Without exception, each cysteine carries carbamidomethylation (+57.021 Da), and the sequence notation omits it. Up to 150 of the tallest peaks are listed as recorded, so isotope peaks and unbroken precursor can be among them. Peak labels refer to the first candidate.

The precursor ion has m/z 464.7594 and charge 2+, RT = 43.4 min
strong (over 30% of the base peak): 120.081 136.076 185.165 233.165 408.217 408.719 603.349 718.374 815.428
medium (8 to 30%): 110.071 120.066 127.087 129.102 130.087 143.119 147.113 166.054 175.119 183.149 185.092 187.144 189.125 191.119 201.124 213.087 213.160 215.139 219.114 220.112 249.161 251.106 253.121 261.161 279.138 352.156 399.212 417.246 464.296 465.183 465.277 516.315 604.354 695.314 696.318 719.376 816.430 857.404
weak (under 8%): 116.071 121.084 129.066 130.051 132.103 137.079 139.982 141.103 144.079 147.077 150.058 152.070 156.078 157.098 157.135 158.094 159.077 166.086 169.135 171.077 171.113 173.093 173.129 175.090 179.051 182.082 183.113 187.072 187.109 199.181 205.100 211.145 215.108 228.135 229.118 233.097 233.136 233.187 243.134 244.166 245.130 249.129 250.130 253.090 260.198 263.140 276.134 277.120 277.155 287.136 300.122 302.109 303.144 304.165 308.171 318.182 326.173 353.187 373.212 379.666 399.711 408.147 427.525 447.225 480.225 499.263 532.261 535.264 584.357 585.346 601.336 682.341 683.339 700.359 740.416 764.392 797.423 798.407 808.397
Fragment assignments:
mz,ion
175.12,y(1) +R
304.17,y(2) +E
417.25,y(3) +I
516.32,y(4) +V
603.35,y(5) +S
718.37,y(6) +D
815.43,y(7) +P
408.22,y(7)++
211.15,b(2) +LP
326.17,b(3) +D
158.09,y(1)-NH3
287.14,y(2)-NH3
700.36,y(6)-H2O
797.42,y(7)-H2O
798.41,y(7)-NH3
399.21,y(7)-H2O++
183.15,a(2)
300.12,internal PDS
399.71,y(7)-H2O++ isotope
408.72,y(7)++ isotope
604.35,y(5) isotope
719.38,y(6) isotope
816.43,y(7) isotope
Candidates, best first:
1) LPDSVIER (99%)
Modified residues: none | Monoisotopic mass: 927.5025 Da | Precursor error: +1.8 ppm | Explained intensity: 37% | Bonds covered: 7 of 7 | Protein match: X-prolyl aminopeptidase (aminopeptidase P) 2, membrane-bound (xpnpep2, Q6ZM25) | Protein positions: 232-239 | Protein's organism: Danio rerio | Order not fixed by the main ion series: none

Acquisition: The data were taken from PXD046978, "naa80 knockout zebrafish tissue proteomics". Sample: Danio rerio. Tissue lysis in NP-40 buffer, reduction/alkylation, protein aggregation capture on magnetic beads, trypsin/LysC digestion, C18 desalting; nanoLC 50 cm C18, 195 min gradient, Orbitrap Exploris 480 DDA Top15 HCD. Protein cleavage by trypsin. Instrument: Orbitrap Exploris 480, HCD.